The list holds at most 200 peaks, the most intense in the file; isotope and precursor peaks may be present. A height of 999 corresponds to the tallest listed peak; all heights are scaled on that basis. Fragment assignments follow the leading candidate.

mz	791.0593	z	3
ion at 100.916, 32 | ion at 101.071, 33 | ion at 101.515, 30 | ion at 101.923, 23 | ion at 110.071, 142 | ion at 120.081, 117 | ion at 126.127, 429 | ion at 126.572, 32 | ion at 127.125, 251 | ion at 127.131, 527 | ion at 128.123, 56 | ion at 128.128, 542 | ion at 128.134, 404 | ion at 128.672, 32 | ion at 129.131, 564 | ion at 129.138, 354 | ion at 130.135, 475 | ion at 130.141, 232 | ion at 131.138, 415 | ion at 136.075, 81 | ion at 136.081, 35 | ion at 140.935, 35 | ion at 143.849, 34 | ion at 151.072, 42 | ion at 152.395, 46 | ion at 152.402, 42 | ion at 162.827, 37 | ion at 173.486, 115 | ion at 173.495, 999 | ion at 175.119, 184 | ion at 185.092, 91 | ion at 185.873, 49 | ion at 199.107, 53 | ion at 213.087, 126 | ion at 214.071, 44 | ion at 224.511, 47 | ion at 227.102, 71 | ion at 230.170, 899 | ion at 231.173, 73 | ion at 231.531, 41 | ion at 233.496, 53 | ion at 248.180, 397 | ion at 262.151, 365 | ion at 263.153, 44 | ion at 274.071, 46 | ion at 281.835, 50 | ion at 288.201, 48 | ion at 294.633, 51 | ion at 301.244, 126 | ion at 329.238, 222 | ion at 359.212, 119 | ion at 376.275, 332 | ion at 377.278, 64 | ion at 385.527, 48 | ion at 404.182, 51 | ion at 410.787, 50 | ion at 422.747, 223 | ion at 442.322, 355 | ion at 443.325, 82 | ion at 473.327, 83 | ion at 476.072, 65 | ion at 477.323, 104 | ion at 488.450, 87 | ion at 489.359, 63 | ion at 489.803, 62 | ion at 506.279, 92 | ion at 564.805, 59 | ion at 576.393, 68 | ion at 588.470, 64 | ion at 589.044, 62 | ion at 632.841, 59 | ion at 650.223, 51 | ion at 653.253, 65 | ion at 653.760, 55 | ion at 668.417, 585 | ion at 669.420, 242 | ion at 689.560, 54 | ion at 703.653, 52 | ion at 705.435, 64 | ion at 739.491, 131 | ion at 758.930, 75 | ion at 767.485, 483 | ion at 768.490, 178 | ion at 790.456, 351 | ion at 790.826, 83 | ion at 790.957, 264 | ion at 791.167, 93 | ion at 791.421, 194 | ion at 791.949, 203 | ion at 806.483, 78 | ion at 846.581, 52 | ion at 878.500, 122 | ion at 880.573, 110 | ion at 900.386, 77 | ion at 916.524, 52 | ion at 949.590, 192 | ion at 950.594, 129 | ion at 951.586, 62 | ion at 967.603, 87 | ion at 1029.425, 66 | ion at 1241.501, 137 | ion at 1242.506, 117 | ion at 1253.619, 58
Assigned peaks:
175.119	y1 +R
262.151	y2 +S
653.253	y11^2+
329.238	b1 +(tmt)-V
442.322	b2 +L
668.417	b4 +PE
767.485	b5 +V
880.573	b6 +L
967.603	b7 +S
1029.425	y9-CH4SO
1241.501	y11-CH4SO
949.590	b7-H2O
301.244	a1
739.491	a5
110.071	Imm-H
230.170	intact tag
126.127	tag reporter
127.125	tag reporter
127.131	tag reporter
128.123	tag reporter
128.128	tag reporter
128.134	tag reporter
129.131	tag reporter
129.138	tag reporter
130.135	tag reporter
130.141	tag reporter
131.138	tag reporter
231.173	intact tag isotope
263.153	y2 isotope
443.325	b2 isotope
653.760	y11^2+ isotope
669.420	b4 isotope
768.490	b5 isotope
950.594	b7-H2O isotope
1242.506	y11-CH4SO isotope
Proposed sequence: (tmt)-VLPEVLSVPDETSHDM(ox)DSR 99%
Chemical formula: C97[13C]4H164N25[15N]O37S
Mass error: -0.6 ppm
Matched intensity: 58%
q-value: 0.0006

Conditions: The sample comes from Sus scrofa domesticus. Sample conditions: strain: Large White; material: myocardial tissue. Proteins were digested with trypsin. Instrument: Orbitrap Fusion (fragmentation by HCD).